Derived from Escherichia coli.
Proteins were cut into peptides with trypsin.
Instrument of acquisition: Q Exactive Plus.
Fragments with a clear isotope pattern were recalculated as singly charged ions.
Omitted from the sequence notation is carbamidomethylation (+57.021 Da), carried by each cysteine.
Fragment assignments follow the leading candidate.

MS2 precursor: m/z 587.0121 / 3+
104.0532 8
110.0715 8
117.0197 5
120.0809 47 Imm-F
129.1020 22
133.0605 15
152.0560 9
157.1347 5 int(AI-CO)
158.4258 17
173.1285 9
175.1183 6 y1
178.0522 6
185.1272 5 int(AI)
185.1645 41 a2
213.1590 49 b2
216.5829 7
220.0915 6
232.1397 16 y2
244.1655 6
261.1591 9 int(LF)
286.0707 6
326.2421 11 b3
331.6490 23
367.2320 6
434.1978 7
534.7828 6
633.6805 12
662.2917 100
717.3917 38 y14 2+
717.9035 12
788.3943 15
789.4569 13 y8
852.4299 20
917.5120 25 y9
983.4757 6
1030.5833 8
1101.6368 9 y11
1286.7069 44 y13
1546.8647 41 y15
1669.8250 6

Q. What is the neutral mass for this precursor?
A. Neutral mass: 1758.014 Da; formula: (m/z − 1.00728) × 3.

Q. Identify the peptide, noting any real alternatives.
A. VLLFGQAIQTAGTVKGR 99%

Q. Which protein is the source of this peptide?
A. Peptide chain release factor 3 (prfC, P0A7I6), residues 33 to 49.